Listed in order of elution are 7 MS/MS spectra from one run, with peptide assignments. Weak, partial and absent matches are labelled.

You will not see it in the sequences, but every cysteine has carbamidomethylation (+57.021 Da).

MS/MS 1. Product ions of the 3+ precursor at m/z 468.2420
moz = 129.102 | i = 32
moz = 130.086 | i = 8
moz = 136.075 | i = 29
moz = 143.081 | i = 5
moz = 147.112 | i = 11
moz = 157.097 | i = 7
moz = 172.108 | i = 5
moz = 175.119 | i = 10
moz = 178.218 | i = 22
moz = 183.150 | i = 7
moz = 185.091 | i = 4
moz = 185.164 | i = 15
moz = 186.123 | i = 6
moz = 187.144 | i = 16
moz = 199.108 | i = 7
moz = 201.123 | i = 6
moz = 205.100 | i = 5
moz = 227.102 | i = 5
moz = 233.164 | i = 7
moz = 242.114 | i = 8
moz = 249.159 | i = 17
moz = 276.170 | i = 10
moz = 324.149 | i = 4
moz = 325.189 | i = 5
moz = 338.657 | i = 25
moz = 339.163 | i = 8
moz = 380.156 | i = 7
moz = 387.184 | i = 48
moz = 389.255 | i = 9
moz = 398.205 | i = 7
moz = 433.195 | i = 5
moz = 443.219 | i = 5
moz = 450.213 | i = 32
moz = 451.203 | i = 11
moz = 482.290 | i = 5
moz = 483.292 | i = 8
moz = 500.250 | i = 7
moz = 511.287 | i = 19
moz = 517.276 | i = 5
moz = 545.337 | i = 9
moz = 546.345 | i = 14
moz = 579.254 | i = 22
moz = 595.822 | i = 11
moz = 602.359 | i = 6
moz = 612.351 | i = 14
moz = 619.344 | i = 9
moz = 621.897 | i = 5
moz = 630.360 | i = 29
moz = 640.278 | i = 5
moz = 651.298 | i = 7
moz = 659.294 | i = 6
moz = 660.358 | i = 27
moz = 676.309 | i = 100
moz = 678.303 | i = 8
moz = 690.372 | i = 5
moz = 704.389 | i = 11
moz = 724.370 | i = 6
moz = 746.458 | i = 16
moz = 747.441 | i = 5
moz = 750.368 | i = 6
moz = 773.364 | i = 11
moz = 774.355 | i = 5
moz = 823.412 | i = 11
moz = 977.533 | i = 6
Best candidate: FKIPGSPPESMGR
Posterior probability: 99%
Other contenders: -
Protein match: Rab GDP dissociation inhibitor beta (GDI2, P50395)
Location: 56-68
Residues the ladder does not order: F1-K2, P4-S6, S10-G12
Identified fragments: y6 (676.31); y7++ (387.18); y4 (450.21); b6 (630.36); y6++ (338.66); y5 (579.25); b6-H2O (612.35); y7 (773.36); b2 (276.17); y1 (175.12); b3 (389.26); int(PGSP) (339.16); int(PGS) (242.11); int(SP-CO) (157.10); int(PE-CO) (199.11); b3-H2O++ (186.12); int(PE) (227.10); int(SP) (185.09)

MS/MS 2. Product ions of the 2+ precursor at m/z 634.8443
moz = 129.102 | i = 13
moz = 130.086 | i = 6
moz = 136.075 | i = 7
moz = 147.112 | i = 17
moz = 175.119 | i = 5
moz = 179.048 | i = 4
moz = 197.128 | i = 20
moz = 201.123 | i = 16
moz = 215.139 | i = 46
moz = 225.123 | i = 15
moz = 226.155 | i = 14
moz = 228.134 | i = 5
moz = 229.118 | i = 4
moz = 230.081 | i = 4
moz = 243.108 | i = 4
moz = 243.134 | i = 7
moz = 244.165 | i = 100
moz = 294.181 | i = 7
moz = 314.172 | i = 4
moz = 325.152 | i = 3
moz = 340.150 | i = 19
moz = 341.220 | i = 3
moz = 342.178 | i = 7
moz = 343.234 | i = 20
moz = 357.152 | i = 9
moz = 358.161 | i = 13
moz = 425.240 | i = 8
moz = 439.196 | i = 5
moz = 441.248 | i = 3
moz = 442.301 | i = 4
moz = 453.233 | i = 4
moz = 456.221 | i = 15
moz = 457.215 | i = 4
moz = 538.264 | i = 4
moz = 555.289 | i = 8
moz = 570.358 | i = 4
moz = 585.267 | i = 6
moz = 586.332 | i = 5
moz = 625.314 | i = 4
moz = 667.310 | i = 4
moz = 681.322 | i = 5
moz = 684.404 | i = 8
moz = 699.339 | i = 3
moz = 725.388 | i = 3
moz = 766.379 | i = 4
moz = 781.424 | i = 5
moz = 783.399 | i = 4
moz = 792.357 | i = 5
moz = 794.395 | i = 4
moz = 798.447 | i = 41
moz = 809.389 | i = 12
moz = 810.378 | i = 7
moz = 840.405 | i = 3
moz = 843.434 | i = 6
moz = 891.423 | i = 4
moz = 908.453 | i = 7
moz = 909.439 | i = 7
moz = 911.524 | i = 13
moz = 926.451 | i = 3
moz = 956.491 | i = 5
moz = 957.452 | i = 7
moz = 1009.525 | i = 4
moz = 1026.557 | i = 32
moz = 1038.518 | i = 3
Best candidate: ELDINNQVVPK
Posterior probability: 99%
Other contenders: -
Protein match: Protein GOLM2 (GOLM2, Q6P4E1)
Location: 205-215
Residues the ladder does not order: E1-L2
Identified fragments: y2 (244.17); a2 (215.14); y7 (798.45); y9 (1026.56); y3 (343.23); int(VP) (197.13); b3-H2O (340.15); y1 (147.11); int(LD-CO) (201.12); int(NNQV) (456.22); b2-H2O (225.12); y2-H2O (226.16); b3 (358.16); y8 (911.52); y1-H2O (129.10); int(NNQ) (357.15); y6 (684.40); b2 (243.13); b8-H2O (908.45); b8-NH3 (909.44); int(INN) (342.18); y1-NH3 (130.09); y7-NH3 (781.42); int(IN) (228.13); b6-H2O (681.32); int(NQ) (243.11); b4-H2O (453.23); y9-NH3 (1009.53); y4 (442.30); int(LD) (229.12); y5 (570.36); int(NQVV) (441.25); b8 (926.45); b6 (699.34)

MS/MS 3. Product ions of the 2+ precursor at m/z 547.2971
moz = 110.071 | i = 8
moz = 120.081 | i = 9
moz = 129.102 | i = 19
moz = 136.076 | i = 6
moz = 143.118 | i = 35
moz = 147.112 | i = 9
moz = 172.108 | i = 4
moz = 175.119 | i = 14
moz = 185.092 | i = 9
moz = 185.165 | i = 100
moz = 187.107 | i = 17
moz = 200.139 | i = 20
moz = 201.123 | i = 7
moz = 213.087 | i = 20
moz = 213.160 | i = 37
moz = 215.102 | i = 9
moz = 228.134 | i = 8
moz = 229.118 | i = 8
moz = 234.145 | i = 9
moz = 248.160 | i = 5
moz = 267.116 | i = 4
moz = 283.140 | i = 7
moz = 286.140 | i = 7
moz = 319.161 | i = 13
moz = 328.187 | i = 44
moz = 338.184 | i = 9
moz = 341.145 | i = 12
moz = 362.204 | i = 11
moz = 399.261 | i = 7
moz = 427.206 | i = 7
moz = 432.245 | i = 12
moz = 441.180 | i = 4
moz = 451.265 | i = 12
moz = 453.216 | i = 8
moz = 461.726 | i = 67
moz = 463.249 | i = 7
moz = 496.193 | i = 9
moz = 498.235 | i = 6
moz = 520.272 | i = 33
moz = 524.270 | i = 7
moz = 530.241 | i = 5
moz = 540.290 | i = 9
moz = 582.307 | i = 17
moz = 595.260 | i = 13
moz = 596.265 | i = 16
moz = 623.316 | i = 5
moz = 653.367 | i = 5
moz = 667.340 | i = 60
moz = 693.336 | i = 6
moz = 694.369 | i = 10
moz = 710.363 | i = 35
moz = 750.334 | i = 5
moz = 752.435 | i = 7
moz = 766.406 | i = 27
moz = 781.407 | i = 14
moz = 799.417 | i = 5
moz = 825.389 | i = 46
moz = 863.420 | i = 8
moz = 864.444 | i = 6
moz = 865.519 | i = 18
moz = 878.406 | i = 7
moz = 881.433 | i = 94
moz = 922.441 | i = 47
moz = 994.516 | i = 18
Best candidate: VLDVFGTGASK
Posterior probability: 99%
Other contenders: -
Protein match: Transmembrane protein 135 (TMEM135, Q86UB9)
Location: 423-433
Residues the ladder does not order: G8-A9
Identified fragments: a2 (185.17); y9 (881.43); y7 (667.34); b3 (328.19); b2 (213.16); y6 (520.27); y8 (766.41); y1-H2O (129.10); y10 (994.52); int(DV-CO) (187.11); y4 (362.20); int(DV) (215.10); y1 (147.11); y2 (234.15); immonium F (120.08); y9-H2O (863.42); int(LD) (229.12); y5 (463.25); int(LD-CO) (201.12)

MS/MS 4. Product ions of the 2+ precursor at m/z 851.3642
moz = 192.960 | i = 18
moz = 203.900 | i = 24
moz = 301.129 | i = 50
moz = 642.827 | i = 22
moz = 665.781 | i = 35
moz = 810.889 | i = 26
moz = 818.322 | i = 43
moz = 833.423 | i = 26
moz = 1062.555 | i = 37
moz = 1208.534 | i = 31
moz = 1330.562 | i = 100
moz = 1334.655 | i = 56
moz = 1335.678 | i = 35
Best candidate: NWAPGGGPFPCPECR
Posterior probability: 60%
Other contenders: -
Identified fragments: y12 (1330.56); b2 (301.13); y6 (818.32); y12++ (665.78)

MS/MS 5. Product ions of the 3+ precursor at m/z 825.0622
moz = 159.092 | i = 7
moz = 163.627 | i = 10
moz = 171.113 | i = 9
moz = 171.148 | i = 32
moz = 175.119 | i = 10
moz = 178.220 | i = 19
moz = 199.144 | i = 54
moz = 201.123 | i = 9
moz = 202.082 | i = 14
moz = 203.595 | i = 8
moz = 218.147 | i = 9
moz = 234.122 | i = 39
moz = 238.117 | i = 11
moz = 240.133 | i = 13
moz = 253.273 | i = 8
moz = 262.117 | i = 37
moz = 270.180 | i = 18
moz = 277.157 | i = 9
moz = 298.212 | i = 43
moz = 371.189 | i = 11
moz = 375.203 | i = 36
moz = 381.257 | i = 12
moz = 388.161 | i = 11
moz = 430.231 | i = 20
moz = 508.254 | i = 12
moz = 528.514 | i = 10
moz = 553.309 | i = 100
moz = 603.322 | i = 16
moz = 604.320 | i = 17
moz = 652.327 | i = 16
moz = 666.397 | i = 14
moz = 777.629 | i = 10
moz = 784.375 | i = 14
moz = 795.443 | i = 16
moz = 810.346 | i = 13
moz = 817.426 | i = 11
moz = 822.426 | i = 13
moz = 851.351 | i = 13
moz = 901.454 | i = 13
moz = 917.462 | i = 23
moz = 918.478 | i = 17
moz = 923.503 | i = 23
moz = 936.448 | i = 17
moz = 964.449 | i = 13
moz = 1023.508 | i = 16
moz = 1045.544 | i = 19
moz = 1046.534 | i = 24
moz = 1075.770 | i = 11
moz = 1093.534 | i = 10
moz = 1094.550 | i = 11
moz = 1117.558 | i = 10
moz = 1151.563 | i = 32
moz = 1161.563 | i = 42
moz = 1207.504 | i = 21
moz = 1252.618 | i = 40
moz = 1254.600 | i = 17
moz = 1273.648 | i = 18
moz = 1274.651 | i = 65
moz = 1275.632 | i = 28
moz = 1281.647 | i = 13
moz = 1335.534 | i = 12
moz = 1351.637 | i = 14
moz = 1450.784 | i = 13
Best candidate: EGHALGGGMEADGPASLQELPPSPR
Posterior probability: 90%
Other contenders: -
Protein match: F-box only protein 50 (NCCRP1, Q6ZVX7)
Location: 6-30
Residues the ladder does not order: E1-L5, G6-M9, E10-L17, P21-P24
Identified fragments: y5 (553.31); y12-NH3 (1274.65); y8 (923.50); y7 (795.44); y6 (666.40); b9 (810.35); b5 (508.25); y1 (175.12); y5++ (277.16)
Looks chimeric with: NFILDQTNVSAAAQR/2 at m/z 824.42, with b2 (262.12); b3 (375.20); y6 (603.32); y10 (1045.54); y12 (1273.65)

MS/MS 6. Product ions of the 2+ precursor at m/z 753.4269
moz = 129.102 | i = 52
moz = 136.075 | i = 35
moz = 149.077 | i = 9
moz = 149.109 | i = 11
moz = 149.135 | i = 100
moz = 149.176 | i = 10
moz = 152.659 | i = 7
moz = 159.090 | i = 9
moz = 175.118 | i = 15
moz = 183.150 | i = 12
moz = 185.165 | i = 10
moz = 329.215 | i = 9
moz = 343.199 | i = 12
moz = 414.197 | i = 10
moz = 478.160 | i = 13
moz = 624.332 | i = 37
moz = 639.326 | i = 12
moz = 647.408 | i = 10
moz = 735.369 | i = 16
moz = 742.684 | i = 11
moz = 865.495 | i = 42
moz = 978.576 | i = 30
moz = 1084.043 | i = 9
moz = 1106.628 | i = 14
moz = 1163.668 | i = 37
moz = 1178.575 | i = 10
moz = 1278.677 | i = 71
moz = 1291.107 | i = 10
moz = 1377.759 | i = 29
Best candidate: KVDGQLLLMAVYR
Posterior probability: 99%
Other contenders: -
Protein match: Secreted frizzled-related protein 5 (SFRP5, Q5T4F7)
Location: 271-283
Residues the ladder does not order: M9-Y12
Identified fragments: y11 (1278.68); y7 (865.50); b6-NH3 (624.33); y10 (1163.67); immonium Y (136.08); y8 (978.58); y12 (1377.76); y1 (175.12); y9 (1106.63); b3 (343.20); y5 (639.33); int(DGQL) (414.20)

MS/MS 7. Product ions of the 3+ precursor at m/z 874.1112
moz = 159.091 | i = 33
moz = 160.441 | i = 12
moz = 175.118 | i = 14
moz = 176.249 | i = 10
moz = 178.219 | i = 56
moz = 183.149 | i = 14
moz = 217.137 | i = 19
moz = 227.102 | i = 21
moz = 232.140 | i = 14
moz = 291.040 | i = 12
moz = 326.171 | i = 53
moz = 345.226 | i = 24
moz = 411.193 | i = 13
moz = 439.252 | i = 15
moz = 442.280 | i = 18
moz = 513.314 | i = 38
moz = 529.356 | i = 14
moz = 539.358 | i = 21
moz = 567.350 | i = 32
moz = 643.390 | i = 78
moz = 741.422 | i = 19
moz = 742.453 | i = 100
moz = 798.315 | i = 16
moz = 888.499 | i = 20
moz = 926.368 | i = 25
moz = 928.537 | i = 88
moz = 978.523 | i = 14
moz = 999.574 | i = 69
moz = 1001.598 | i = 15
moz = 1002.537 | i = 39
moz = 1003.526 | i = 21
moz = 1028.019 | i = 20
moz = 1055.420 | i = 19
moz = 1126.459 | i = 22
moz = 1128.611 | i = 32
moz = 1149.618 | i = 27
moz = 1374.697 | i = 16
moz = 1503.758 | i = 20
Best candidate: KLPEVPPSEEEEQEAWVNALLGR
Posterior probability: 90%
Other contenders: -
Protein match: Testis-expressed protein 2 (TEX2, Q8IWB9)
Location: 808-830
Residues the ladder does not order: K1-V5, P6-Q13, A19-L20
Identified fragments: y7 (742.45); y8 (928.54); y6 (643.39); y9 (999.57); int(PEV) (326.17); immonium W (159.09); b5 (567.35); y10 (1128.61); y3 (345.23); int(PE) (227.10); a5 (539.36); int(LPEV) (439.25); y1 (175.12); y2 (232.14); y5 (529.36)

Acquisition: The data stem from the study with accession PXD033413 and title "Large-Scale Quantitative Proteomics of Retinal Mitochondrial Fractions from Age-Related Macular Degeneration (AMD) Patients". Sample: Homo sapiens. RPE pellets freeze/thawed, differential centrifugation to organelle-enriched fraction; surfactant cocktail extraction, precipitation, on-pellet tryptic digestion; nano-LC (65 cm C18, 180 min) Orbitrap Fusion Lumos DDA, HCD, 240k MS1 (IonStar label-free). Sample details: material: retinal pigment epithelium, organelle-enriched fraction; clinical group: no AMD (Minnesota Grading System stage 1). The proteins had been digested by trypsin. The data come from Orbitrap Fusion Lumos.